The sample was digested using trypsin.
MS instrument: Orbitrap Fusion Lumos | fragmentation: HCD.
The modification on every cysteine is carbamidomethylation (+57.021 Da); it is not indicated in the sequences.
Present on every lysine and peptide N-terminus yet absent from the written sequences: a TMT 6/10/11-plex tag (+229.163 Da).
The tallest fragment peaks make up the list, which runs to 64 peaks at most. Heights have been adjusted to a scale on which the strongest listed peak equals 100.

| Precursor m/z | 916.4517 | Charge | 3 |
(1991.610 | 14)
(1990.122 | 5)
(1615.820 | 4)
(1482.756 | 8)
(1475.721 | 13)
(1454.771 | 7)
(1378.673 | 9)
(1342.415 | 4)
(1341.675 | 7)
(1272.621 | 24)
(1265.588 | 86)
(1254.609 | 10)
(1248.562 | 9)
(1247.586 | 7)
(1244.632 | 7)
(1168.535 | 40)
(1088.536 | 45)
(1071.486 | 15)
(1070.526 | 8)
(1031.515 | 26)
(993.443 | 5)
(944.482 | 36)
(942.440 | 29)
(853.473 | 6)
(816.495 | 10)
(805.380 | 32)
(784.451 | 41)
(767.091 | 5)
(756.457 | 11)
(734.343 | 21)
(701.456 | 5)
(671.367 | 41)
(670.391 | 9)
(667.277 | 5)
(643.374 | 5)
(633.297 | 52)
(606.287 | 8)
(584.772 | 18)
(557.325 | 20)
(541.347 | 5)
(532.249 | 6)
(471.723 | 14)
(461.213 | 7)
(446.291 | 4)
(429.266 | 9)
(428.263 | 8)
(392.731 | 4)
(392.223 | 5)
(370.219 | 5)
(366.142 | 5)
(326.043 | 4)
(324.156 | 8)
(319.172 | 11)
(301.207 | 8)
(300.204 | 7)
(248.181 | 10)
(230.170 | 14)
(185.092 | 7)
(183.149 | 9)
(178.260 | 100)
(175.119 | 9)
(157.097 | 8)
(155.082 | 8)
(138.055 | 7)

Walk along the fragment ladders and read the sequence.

The uncharged mass of the precursor at m/z 916.4517 (3+) is 2746.333 Da.

Start at 19.018 (water plus a proton) and follow the y series from the C-terminus:
y1 175.119: +156.101 = R
y3 319.172: +144.053 = perhaps G + S (order unknown)
y? 606.287: +287.115 = perhaps T + W (order unknown)
y? 734.343: +128.056 = perhaps Q, or A + G (order unknown)
y? 805.380: +71.037 = A
y? 942.440: +137.060 = H
y? 1071.486: +129.046 = E
y? 1168.535: +97.049 = P
y? 1265.588: +97.053 = P
y? 1378.673: +113.085 = L/I
y? 1475.721: +97.048 = P
Gap from the last y ion to MH+: 1271.62 = a gap of unknown composition

b series, N-terminal end first, starting from the mass of a proton (1.007):
b1 301.207: +300.200 = A with the terminal +229.16
b2 429.266: +128.059 = Q
b3 557.325: +128.059 = Q
b4 671.367: +114.042 = N
b5 784.451: +113.084 = L/I
b6 944.482: +160.031 = C(+57.02)
b7 1031.515: +87.033 = S
b8 1088.536: +57.021 = G
b10 1272.621: +184.085 = perhaps P + S (order unknown)
b12 1482.756: +210.135 = perhaps L/I + P (order unknown)

These steps get as far as AQQNLCSG[gap 184.085]PLPPEHA[gap 128.056][gap 287.115][gap 144.053]R, leaving the gaps open. Each L may be isoleucine.

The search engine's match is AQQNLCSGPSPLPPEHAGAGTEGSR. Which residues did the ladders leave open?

184.085 = PS (calculated 184.085)
128.056 = GA (calculated 128.059)
287.115 = GTE (calculated 287.112)
144.053 = GS (calculated 144.053)
The peptide's calculated mass is 2746.330 Da.

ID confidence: 0.99
Peaks accounted for: 155.082 is int. GP; 157.097 is int. PS-CO; 175.119 is y1; 185.092 is int. PS; 230.170 is whole tag; 301.207 is b1; 319.172 is y3; 324.156 is int. PPE; 429.266 is b2; 461.213 is int. PPEH; 471.723 is y10^2; 532.249 is int. PPEHA; 557.325 is b3; 584.772 is y12^2; 606.287 is y6; 633.297 is y13^2; 643.374 is a4; 671.367 is b4; 734.343 is y8; 756.457 is a5; 784.451 is b5; 805.380 is y9; 942.440 is y10; 944.482 is b6; 1031.515 is b7; 1070.526 is b8-H2O; 1071.486 is y11; 1088.536 is b8; 1168.535 is y12; 1244.632 is a10; 1247.586 is y13-H2O; 1248.562 is y13-NH3; 1254.609 is b10-H2O; 1265.588 is y13; 1272.621 is b10; 1378.673 is y14; 1454.771 is a12; 1475.721 is y15; 1482.756 is b12